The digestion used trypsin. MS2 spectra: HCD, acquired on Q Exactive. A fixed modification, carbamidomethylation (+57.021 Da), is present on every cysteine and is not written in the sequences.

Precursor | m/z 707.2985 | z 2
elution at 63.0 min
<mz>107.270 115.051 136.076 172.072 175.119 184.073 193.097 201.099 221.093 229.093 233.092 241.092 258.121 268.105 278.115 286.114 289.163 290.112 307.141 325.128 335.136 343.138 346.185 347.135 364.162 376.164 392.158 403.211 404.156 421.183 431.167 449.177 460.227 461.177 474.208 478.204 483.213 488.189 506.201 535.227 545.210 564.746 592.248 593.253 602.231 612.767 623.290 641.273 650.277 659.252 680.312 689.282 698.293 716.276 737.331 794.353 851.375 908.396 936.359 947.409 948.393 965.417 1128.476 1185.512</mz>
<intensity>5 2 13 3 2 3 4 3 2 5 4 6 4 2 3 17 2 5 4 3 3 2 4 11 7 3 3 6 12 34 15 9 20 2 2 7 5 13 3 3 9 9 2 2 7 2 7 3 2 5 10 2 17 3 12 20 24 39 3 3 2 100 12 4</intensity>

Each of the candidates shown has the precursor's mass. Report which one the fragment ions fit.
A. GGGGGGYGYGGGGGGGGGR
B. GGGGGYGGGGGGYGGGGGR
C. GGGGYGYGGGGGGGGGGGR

Final answer: B, GGGGGYGGGGGGYGGGGGR. Matched ions (b and y): 18 for A, 24 for B and 15 for C.

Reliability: 99%
Peak assignments: 115.051 -> b2 | 136.076 -> imm(Y) | 172.072 -> b3 | 175.119 -> y1 | 193.097 -> int(GY-CO) | 201.099 -> a4 | 221.093 -> int(GY) | 229.093 -> b4 | 258.121 -> a5 | 268.105 -> b5-H2O | 278.115 -> int(GGY) | 286.114 -> b5 | 289.163 -> y3 | 335.136 -> int(GGGY) | 346.185 -> y4 | 403.211 -> y5 | 421.183 -> a6 | 431.167 -> b6-H2O | 449.177 -> b6 | 460.227 -> y6 | 478.204 -> a7 | 483.213 -> y13++ | 488.189 -> b7-H2O | 506.201 -> b7 | 545.210 -> b8-H2O | 564.746 -> y14++ | 593.253 -> y15++ | 602.231 -> b9-H2O | 623.290 -> y7 | 650.277 -> y17++ | 659.252 -> b10-H2O | 680.312 -> y8 | 698.293 -> prec-H2O++ | 716.276 -> b11-H2O | 737.331 -> y9 | 794.353 -> y10 | 851.375 -> y11 | 908.396 -> y12 | 936.359 -> b13-H2O | 948.393 -> y13-NH3 | 965.417 -> y13 | 1128.476 -> y14 | 1185.512 -> y15